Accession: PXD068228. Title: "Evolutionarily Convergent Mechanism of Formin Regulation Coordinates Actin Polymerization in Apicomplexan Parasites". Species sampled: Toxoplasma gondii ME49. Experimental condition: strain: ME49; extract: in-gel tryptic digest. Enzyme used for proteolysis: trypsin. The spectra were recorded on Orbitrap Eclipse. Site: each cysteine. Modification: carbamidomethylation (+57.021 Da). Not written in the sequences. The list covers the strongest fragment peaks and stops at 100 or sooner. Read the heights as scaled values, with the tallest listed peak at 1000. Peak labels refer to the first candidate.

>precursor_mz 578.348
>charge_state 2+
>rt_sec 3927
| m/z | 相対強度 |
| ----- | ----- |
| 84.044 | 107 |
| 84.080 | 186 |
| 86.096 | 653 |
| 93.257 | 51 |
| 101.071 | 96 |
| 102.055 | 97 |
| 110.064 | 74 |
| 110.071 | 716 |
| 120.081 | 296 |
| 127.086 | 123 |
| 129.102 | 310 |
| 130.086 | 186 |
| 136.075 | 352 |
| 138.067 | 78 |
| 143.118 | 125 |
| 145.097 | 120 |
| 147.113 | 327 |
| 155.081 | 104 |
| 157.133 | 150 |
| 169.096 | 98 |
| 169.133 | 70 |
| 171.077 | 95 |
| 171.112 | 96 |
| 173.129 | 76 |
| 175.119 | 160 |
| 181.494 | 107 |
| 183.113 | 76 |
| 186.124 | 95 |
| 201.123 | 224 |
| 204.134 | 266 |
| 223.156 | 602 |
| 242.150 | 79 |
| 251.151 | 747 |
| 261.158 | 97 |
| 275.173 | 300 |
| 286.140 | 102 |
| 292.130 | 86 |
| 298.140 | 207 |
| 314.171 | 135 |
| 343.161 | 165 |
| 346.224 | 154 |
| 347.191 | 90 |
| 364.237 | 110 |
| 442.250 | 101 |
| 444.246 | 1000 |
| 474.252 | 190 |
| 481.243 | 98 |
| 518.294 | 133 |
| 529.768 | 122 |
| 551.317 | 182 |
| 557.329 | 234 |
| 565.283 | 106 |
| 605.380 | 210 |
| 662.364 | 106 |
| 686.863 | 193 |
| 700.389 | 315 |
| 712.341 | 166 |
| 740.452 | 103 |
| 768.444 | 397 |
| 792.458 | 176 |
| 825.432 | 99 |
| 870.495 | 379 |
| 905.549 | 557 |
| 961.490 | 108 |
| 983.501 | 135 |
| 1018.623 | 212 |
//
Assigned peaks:
ion	m/z
y1 +K	147.113
y2 +G	204.134
y3 +A	275.173
y5 +YL	551.317
y7 +LQ	792.458
y8 +L	905.549
y9 +L	1018.623
b2 +HL	251.151
b3 +L	364.237
b5 +LQ	605.380
b6 +Y	768.444
y1-H2O	129.102
y1-NH3	130.086
y2-H2O	186.124
b3-H2O	346.224
a2	223.156
int. LQ	242.150
int. QY	292.130
int. LLQY	518.294
imm Q-NH3	84.044
imm K-NH3	84.080
imm L/I	86.096
imm Q	101.071
imm H	110.071
imm Y	136.075
Assignment: HLLLQYLAGK - near certain
PTMs: none
Formula: C55H90N14O13
Intensity explained: 53%
Source protein: RFTS domain-containing protein (TGME49_228120, S8GFS8)
Neutral mass: 1154.681 Da
Order not fixed by the main ion series: L4-Q5